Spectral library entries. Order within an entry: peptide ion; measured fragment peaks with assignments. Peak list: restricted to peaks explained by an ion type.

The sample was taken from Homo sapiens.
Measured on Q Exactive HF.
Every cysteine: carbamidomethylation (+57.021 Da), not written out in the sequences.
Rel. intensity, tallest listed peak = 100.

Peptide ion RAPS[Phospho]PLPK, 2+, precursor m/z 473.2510
101.108 | 4 (imm(K))
112.087 | 7 (imm(R-17))
129.102 | 40 (y1-18)
130.086 | 7 (y1-17)
147.113 | 20 (y1)
200.150 | 2 (a2)
211.119 | 3 (b2-17)
226.155 | 21 (y2-18)
227.139 | 4 (y2-17)
228.145 | 12 (b2)
244.165 | 100 (y2)
246.140 | 4 (b5-98^2)
394.219 | 39 (b4-98)
424.261 | 39 (prec-98^2)
454.300 | 9 (y4)
491.273 | 4 (b5-98)
604.357 | 49 (b6-98)
674.338 | 16 (a6)
702.333 | 11 (b6)
Estimated probability: 0.90

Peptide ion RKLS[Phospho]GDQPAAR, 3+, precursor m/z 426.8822
101.072 | 7 (imm(Q))
112.087 | 10 (imm(R-17))
141.102 | 3 (int. PA-28)
157.109 | 3 (y1-18)
158.092 | 4 (y1-17)
169.097 | 6 (int. PA)
175.119 | 25 (y1)
190.642 | 4 (b3-18^2)
207.627 | 23 (y4^2)
229.129 | 5 (y2-17)
234.158 | 3 (b4-98^2)
240.134 | 3 (int. PAA)
246.156 | 7 (y2)
262.669 | 4 (b5-98^2)
268.177 | 3 (b2-17)
285.205 | 5 (b2)
317.193 | 24 (y3)
320.182 | 26 (b6-98^2)
370.292 | 4 (a3)
384.211 | 6 (b7-98^2)
394.223 | 4 (prec-98^3)
396.235 | 6 (y4-18)
397.219 | 8 (y4-17)
398.287 | 4 (b3)
414.246 | 100 (y4)
467.309 | 3 (b4-98)
524.332 | 11 (b5-98)
525.278 | 28 (y5-17)
542.303 | 8 (y5)
639.357 | 22 (b6-98)
767.417 | 9 (b7-98)
Estimated probability: 0.99

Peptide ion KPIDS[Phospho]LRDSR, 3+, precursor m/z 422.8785
112.087 | 24 (imm(R-17))
157.108 | 19 (y1-18)
175.119 | 30 (y1)
262.151 | 69 (y2)
323.685 | 9 (y5^2)
358.195 | 13 (y6-98^2)
385.220 | 7 (int. LRD)
415.708 | 12 (y7-98^2)
472.252 | 16 (y8-98^2)
520.778 | 100 (y9-98^2)
813.383 | 9 (y6)
Estimated probability: 0.99

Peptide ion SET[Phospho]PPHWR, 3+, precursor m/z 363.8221
102.055 | 10 (imm(E))
110.072 | 10 (imm(H))
112.087 | 4 (imm(R-17))
175.119 | 22 (y1)
189.087 | 27 (a2)
195.113 | 4 (int. PP)
217.082 | 13 (b2)
235.119 | 7 (int. PH)
249.632 | 12 (y3^2)
298.158 | 24 (y4^2)
346.685 | 36 (y5^2)
361.198 | 32 (y2)
388.203 | 40 (y6-98^2)
498.256 | 42 (y3)
595.310 | 100 (y4)
692.364 | 14 (y5)
Estimated probability: 0.98